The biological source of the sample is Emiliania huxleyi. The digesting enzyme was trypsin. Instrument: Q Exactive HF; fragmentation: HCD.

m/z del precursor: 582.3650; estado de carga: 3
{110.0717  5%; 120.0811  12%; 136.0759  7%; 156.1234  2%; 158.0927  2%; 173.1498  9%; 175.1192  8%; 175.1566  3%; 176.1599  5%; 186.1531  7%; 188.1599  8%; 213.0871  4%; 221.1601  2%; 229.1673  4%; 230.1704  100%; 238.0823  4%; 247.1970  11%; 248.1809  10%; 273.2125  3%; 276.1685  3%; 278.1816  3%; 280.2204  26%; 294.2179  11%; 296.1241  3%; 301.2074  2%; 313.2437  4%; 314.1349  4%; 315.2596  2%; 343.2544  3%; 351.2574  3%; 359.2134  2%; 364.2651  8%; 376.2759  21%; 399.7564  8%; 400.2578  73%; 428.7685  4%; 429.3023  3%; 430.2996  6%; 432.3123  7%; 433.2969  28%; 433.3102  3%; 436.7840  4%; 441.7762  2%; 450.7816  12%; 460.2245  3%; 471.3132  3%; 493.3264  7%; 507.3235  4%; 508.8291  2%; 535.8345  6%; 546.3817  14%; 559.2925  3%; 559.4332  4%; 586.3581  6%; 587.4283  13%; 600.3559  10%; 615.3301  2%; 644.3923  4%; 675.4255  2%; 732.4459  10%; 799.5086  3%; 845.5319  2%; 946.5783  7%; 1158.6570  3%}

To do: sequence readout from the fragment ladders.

With m/z 582.3650 and charge 3+, the precursor has a neutral mass of 1744.073 Da.

Stepping through the y ions from the C-terminus, beginning from water plus a proton (19.018):
y1 376.2759: +357.2581 = K(+229.16)
y2 433.2969: +57.0210 = G
y3 546.3817: +113.0848 = L/I
y4 675.4255: +129.0438 = E
y5 732.4459: +57.0204 = G
y6 845.5319: +113.0860 = L/I
y7 946.5783: +101.0464 = T
y9 1158.6570: +212.0787 = a gap that may be D + P (this step gives no order)
What is left from the last y ion to MH+: 586.42 = K(+229.16) with the terminal +229.16

b-ion ladder, read starting at the N-terminus, from a single proton (1.007):
b1 587.4283: +586.4210 = K(+229.16) with the terminal +229.16
b3 799.5086: +212.0803 = a gap that may be D + P (this step gives no order)

The steps fix [TMT6plex]-K[TMT6plex]<gap 212.0803>TLGELGK[TMT6plex], where a mass stands for residues that they leave open. Mass does not tell L from I, so L stands for either.

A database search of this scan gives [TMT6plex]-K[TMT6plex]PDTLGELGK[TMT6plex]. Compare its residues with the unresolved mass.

212.0803 = PD (calculated 212.080)
Its calculated mass is 1744.070 Da, and the precursor gives 1744.073.

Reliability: high
Peak assignments:
mz,ion
213.09,internal PD
230.17,intact tag
294.22,b1(2+)
296.12,internal PDT-H2O
314.13,internal PDT
376.28,y1
400.26,b3(2+)
433.30,y2
441.78,b4-H2O(2+)
450.78,b4(2+)
507.32,b5(2+)
535.83,b6(2+)
546.38,y3
559.43,a1
587.43,b1
600.36,b7(2+)
675.43,y4
732.45,y5
799.51,b3
845.53,y6
946.58,y7
1158.66,y9